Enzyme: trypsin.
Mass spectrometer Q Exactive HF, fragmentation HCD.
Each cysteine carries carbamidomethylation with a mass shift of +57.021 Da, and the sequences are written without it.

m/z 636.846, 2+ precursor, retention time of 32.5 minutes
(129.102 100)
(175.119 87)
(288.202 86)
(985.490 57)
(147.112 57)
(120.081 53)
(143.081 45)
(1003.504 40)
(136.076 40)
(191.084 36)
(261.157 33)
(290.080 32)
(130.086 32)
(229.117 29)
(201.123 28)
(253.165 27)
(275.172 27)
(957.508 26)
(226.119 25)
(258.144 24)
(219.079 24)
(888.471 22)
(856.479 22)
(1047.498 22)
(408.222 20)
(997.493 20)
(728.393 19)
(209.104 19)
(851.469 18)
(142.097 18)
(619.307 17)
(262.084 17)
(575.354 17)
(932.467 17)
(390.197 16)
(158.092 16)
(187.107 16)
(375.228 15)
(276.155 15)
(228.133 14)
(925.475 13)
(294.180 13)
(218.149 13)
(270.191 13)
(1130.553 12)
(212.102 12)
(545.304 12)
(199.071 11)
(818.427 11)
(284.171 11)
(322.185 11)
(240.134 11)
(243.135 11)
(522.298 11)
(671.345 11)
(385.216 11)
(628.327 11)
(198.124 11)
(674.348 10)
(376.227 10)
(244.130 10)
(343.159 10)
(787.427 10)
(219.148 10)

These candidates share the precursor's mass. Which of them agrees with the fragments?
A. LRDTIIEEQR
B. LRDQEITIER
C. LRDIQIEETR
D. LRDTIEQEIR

LRDTIEQEIR, option D.

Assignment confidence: very high
Explained peaks: 158.092 [y1-NH3]; 175.119 [y1]; 253.165 [b2-NH3]; 270.191 [b2]; 288.202 [y2]; 385.216 [b3]; 545.304 [y4]; 628.327 [p-NH3(2+)]; 674.348 [y5]; 728.393 [b6]; 787.427 [y6]; 888.471 [y7]; 985.490 [b8]; 1003.504 [y8]